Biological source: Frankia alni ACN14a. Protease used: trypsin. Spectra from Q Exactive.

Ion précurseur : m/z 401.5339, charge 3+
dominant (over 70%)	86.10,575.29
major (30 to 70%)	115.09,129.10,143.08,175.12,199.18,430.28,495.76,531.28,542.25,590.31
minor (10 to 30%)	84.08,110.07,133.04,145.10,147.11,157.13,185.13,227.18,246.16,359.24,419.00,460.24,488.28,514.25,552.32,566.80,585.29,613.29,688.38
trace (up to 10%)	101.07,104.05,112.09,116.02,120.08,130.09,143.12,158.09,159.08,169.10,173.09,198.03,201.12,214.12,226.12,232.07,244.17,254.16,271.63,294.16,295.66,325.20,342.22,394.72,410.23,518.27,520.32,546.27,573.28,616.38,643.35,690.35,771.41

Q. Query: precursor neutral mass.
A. Subtract 1.00728 from the m/z and multiply the result by 3: 1201.580 Da.

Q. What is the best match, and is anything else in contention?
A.
1. RPAC[+57.0215]GAC[+57.0215]ALAR, almost certain

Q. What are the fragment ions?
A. 86.10 -> immonium L/I, 112.09 -> immonium R-NH3, 133.04 -> immonium C(cam), 158.09 -> y1-NH3, 175.12 -> y1, 246.16 -> y2, 254.16 -> b2, 271.63 -> b5++, 295.66 -> y5++, 325.20 -> b3, 359.24 -> y3, 430.28 -> y4, 542.25 -> b5, 573.28 -> y5-NH3, 585.29 -> a6, 590.31 -> y5, 613.29 -> b6

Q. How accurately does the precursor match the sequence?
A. Referenced to the computed m/z of 401.5342, the error is -0.8 ppm.